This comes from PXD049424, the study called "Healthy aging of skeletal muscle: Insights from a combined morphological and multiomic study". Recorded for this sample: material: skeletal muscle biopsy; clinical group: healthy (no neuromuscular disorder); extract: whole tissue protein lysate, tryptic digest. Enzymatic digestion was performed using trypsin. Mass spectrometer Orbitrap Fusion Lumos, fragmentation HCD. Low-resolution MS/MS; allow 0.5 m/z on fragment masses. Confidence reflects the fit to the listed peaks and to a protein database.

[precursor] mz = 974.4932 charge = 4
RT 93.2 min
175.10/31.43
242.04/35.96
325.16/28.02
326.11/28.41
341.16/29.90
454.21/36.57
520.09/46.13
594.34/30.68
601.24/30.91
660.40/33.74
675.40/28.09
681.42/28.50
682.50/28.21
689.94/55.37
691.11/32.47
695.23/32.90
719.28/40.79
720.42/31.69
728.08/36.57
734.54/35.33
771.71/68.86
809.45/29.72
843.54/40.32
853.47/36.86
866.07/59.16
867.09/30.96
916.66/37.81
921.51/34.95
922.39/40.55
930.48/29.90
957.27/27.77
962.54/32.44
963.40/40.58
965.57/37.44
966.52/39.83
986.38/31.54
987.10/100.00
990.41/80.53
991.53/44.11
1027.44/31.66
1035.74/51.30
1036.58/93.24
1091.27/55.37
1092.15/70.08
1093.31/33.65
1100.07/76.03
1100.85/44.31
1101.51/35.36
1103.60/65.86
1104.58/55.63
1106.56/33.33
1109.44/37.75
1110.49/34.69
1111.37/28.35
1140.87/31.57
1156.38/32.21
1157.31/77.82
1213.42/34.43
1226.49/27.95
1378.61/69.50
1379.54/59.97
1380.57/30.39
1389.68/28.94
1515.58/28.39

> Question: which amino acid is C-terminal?
Lysine, i.e. K.

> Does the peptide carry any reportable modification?
Yes, it is modified: trioxidation on C12.

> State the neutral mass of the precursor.
3893.944 Da, found by subtracting 1.00728 from the m/z and multiplying the difference by 4.

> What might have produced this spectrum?
IPVKYLEFISEC[+47.9847]IIQVLQSKHPGDFGADAQGAMNK
Confidence in the match: fairly high, 85%
Close rivals: something else, very low, 15%

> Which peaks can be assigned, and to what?
y5 at 520.09, b5 at 601.24, b11++ at 660.40, y14++ at 689.94, y7 at 719.28, y22+++ at 771.71, y23+++ at 809.45, b7 at 843.54, y17++ at 866.07, y10 or b16++ at 962.54, y19++ at 986.38, b8 at 990.41, b8 isotope at 991.53, y21++ at 1100.07, b9 at 1103.60, b9 isotope at 1104.58, y11 at 1109.44, y22++ at 1156.38, y23++ at 1213.42, y14 at 1378.61, y14 isotope at 1379.54, y15 at 1515.58

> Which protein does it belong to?
Myoglobin (MB, P02144), residues 100 to 134.